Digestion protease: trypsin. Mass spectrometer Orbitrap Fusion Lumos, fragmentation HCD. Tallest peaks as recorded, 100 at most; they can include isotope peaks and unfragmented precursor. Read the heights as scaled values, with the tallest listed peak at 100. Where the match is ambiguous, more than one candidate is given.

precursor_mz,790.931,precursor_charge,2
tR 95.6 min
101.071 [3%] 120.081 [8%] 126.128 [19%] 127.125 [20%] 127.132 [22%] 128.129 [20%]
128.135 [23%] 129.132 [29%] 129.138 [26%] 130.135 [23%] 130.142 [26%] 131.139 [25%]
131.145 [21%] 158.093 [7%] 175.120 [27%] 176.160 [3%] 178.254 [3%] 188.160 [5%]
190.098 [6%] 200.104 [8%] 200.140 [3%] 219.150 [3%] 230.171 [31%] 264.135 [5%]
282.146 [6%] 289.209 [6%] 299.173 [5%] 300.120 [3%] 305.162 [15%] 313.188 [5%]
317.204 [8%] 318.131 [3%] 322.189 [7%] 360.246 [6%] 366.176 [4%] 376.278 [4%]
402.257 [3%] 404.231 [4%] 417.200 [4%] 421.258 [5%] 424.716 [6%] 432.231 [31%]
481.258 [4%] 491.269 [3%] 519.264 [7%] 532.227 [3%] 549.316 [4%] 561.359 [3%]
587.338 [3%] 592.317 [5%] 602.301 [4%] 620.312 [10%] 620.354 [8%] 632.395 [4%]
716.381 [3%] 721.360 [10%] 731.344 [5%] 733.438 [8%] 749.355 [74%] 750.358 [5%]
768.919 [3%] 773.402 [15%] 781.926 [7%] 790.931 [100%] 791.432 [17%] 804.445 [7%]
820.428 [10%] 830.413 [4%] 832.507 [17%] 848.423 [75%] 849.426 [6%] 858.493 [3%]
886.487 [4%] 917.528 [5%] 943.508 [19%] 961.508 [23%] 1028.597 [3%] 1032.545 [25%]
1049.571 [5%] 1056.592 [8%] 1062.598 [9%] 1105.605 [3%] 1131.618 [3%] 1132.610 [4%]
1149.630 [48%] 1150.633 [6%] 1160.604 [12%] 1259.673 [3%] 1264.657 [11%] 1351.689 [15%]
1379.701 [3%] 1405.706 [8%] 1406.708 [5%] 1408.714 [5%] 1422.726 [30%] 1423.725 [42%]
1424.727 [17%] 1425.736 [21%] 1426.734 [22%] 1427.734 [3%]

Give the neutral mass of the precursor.
A neutral mass of 1579.847 Da follows from (m/z − 1.00728) × 2.

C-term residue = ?
Arginine (R)

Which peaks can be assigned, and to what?
parent++ 790.931, b_6 848.423, b_5 749.355, y_10 1149.630, whole tag 230.171, b_2 432.231, reporter ion 129.132, y_1 175.120, reporter ion 129.138, reporter ion 130.142, b_8 1032.545, reporter ion 131.139, reporter ion 128.135, b_7 961.508, reporter ion 130.135, reporter ion 127.132, reporter ion 131.145, reporter ion 127.125, reporter ion 128.129, reporter ion 126.128, y_7 832.507, parent++ isotope 791.432, y_2-NH3 305.162, b_9 1160.604, y_11 1264.657, b_4 620.312, a_5 721.360, a_6 820.428, y_9 1062.598, y_5 620.354, int AQ 200.104, imm. F 120.081, y_6 733.438, b_1 317.204, parent-H2O++ 781.926, y_1-NH3 158.093, b_3 519.264, y_2 322.189, y_10 isotope 1150.633, a_1 289.209, b_6 isotope 849.426, b_5 isotope 750.358, int IAQ 313.188, b_5-H2O 731.344, y_3 421.258, a_4 592.317, int AQV 299.173, b_6-H2O 830.413, b_4-H2O 602.301, y_4 549.316, y_10-NH3 1132.610, int STEV 417.200, a_3 491.269, y_10-H2O 1131.618, imm. Q 101.071, int STE-H2O 300.120, b_10 1259.673, int STE 318.131

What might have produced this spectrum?
[TMT6plex]-SDSTEVIAQVFR, 99%

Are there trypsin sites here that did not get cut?
No.

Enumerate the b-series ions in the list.
b1, b2, b3, b4, b5, b6, b7, b8, b9 and b10.

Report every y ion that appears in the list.
y1, y2, y3, y4, y5, y6, y7, y9, y10 and y11.